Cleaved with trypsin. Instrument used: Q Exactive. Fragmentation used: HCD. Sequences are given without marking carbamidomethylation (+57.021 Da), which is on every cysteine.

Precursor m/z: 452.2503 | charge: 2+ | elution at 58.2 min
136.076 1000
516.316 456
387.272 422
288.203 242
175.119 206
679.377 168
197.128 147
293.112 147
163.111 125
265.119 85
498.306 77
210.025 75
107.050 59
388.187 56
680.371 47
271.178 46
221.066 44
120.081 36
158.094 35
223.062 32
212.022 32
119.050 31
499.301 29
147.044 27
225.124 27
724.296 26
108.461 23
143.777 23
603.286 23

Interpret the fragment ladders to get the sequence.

Precursor (2+) at m/z 452.2503: neutral mass 902.486 Da.

Starting from water plus a proton (19.018), the y series reads from the C-terminus:
y1 175.119: +156.101 = R
y2 288.203: +113.084 = L/I
y3 387.272: +99.069 = V
y4 516.316: +129.044 = E
y5 679.377: +163.061 = Y
From the last y ion to the intact peptide (MH+): 224.12 = residues not identified by this step

From the N-terminus, the b series, with one proton (1.007) as its origin:
b ion 225.124: +224.117 = residues not identified by this step
b ion 388.187: +163.063 = Y

The steps fix {224.117}YEVLR, where a mass stands for residues that they leave open. Mass does not tell L from I, so L stands for either.

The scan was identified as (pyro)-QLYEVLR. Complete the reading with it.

Gap 224.117 -> (pyro)-QL (224.116)
Peptide mass: 902.486 Da (calculated).

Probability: 99%
Assigned peaks: 136.076 is imm(Y) | 516.316 is y4 | 387.272 is y3 | 288.203 is y2 | 175.119 is y1 | 679.377 is y5 | 197.128 is a2 | 293.112 is internal YE | 265.119 is internal YE-CO | 498.306 is y4-H2O | 388.187 is b3 | 271.178 is y2-NH3 | 158.094 is y1-NH3 | 225.124 is b2